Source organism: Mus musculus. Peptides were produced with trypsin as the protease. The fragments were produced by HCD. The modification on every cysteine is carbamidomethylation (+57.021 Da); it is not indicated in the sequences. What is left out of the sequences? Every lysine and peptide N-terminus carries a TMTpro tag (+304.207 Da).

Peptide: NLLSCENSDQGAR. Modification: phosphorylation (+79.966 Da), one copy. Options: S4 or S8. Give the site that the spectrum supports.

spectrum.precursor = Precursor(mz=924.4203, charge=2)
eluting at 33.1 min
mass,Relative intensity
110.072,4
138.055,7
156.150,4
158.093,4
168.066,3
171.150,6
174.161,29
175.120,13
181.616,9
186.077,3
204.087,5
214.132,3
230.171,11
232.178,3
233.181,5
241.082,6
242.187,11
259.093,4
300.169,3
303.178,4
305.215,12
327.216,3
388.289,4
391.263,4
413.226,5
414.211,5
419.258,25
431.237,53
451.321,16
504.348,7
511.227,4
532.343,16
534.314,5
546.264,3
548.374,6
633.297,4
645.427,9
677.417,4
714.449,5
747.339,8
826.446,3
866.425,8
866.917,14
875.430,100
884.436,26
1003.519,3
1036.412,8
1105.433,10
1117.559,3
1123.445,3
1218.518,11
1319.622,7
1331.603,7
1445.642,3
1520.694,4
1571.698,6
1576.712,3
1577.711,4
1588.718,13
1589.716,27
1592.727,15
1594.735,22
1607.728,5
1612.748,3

S4 accounts for y(6) at 633.297, y(7) at 747.339 and y(9) at 1036.412, which S8 cannot do. Site: S4. Peptide: NLLS[+79.9663]CENSDQGAR.

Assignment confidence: near certain
Fragment annotation: 875.430: prec-H3PO4++; 431.237: y(4); 419.258: b(1); 532.343: b(2); 175.120: y(1); 305.215: intact tag; 1218.518: y(11)-H3PO4; 1105.433: y(10)-H3PO4; 645.427: b(3); 747.339: y(7); 1036.412: y(9); 504.348: a(2); 1319.622: b(9)-H3PO4; 1331.603: y(12)-H3PO4; 714.449: b(4)-H3PO4; 413.226: y(4)-H2O; 414.211: y(4)-NH3; 633.297: y(6); 391.263: a(1); 158.093: y(1)-NH3; 303.178: y(3); 1003.519: b(6)-H3PO4; 546.264: y(5); 1117.559: b(7)-H3PO4